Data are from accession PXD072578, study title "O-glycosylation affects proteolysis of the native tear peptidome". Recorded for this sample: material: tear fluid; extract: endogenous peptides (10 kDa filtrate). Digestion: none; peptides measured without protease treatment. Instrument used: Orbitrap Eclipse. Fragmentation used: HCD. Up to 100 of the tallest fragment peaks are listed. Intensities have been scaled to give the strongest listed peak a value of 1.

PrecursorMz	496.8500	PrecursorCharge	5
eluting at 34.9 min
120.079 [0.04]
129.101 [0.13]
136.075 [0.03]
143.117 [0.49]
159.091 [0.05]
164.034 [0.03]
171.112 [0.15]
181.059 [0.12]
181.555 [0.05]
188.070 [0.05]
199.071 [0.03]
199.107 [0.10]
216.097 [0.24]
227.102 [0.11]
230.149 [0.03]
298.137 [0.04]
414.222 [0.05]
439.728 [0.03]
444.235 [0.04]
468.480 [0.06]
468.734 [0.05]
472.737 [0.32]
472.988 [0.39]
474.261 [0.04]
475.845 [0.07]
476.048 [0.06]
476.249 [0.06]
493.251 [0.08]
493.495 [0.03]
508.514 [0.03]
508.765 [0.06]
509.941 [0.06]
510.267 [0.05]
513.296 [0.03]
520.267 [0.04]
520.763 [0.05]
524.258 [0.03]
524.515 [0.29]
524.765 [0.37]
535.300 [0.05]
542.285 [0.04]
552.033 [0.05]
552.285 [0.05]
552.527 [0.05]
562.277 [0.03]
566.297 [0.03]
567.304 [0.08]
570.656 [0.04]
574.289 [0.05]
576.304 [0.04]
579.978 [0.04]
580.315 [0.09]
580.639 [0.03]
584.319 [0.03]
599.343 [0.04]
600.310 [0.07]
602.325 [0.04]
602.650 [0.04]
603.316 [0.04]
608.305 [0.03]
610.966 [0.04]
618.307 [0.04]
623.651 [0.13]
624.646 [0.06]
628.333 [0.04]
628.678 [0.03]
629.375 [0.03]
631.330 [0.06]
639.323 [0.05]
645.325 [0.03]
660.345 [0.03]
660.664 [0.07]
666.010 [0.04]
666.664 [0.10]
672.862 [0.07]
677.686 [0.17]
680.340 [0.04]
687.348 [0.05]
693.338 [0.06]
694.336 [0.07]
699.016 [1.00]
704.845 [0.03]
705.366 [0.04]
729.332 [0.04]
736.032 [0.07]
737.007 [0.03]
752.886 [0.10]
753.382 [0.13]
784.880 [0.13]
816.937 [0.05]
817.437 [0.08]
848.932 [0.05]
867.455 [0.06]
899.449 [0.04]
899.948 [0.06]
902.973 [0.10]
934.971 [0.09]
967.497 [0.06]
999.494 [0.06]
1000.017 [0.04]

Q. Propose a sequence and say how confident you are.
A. AVSQPEATKC(+57.02)FQWQRNM(+15.99)RKV
How sure: 0.99
Also possible: n/a

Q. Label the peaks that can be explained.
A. 120.079: immonium F, 143.117: a_2, 159.091: immonium W, 171.112: b_2, 230.149: a_3, 298.137: int PEA, 474.261: y_7++, 493.251: precursor-H2O^5, 535.300: y_8-CH4SO++, 566.297: y_12+++, 567.304: y_8++, 574.289: int RNM(+15.99)R, 623.651: y_14+++, 631.330: y_9++, 666.664: y_15+++, 699.016: y_16+++, 752.886: y_11-CH4SO++, 753.382: y_11-CH4SO++ 13C, 784.880: y_11++, 848.932: y_12++, 867.455: y_13-CH4SO++, 899.449: y_13++, 899.948: y_13++ 13C, 902.973: y_14-CH4SO++, 934.971: y_14++, 967.497: y_15-CH4SO++, 999.494: y_15++